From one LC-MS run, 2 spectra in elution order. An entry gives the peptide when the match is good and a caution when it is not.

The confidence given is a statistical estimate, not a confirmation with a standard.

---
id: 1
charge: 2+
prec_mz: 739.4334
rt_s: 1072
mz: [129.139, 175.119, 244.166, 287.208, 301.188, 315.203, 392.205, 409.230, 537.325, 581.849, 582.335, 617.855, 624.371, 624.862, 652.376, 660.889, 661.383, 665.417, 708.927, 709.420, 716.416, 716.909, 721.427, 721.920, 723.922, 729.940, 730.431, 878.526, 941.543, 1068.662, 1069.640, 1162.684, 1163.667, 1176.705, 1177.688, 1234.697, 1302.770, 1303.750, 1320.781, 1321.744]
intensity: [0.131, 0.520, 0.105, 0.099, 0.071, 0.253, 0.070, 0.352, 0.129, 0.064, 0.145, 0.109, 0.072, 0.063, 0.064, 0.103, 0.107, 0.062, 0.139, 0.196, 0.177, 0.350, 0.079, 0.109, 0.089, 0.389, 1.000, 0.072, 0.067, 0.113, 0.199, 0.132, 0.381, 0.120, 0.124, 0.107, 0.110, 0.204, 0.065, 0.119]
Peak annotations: 175.119 -> y1+, 409.230 -> y3+, 537.325 -> y4+, 665.417 -> y5+, 878.526 -> y8+, 1163.667 -> y11+, 582.335 -> y11++, 1234.697 -> y12+, 617.855 -> y12++, 1321.744 -> y13+, 244.166 -> b2+, 315.203 -> b3+, 941.543 -> b10+, 1069.640 -> b11+, 1303.750 -> b13+, 652.376 -> b13++, 392.205 -> y3-NH3+, 129.139 -> a1+, 287.208 -> a3+, 730.431 -> precursor-H2O++
Potential peptides: {"(me2)-KSAPSTGGVKKPHR": 0.80, "K(me2)SAPSTGGVKKPHR": 0.10}
From protein: Histone H3.3 (H3-3A, P84243)
Position in protein: 28-41
Species: Homo sapiens

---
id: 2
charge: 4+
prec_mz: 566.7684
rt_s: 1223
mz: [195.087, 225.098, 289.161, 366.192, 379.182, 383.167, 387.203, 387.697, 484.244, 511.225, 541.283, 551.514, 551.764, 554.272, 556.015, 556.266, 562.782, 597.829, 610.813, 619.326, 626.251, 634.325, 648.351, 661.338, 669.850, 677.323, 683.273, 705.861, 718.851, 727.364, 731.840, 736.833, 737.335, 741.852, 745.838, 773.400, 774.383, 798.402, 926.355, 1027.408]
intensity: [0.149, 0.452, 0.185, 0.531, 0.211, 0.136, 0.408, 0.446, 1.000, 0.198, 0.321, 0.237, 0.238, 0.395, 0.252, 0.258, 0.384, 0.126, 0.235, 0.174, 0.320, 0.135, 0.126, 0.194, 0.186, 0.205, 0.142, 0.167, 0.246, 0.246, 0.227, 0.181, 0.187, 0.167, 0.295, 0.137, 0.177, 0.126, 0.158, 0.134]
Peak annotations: 289.161 -> y3+, 619.326 -> y6+, 773.400 -> y8+, 387.203 -> y8++, 484.244 -> y10++, 562.782 -> y11++, 669.850 -> y13++, 727.364 -> y14++, 225.098 -> b2+, 383.167 -> b4+, 511.225 -> b5+, 626.251 -> b6+, 683.273 -> b7+, 926.355 -> b9+, 1027.408 -> b10+, 554.272 -> y11-NH3++, 610.813 -> y12-NH3++, 661.338 -> y13-NH3++, 718.851 -> y14-NH3++, 195.087 -> int GH
Potential peptides: {"HSASQDGQDTIR(cit)GHPGSSRGGR": 0.55, "HSASQDGQDTIRGHPGSSR(cit)GGR": 0.30}
From protein: Filaggrin (FLG, P20930)
Species: Homo sapiens

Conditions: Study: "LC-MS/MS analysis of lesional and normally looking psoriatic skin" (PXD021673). Organism(s): Homo sapiens. Experimental condition: material: healthy skin; clinical group: healthy volunteer. Proteins were proteolysed with trypsin. Data were collected with HCD fragmentation on Q Exactive.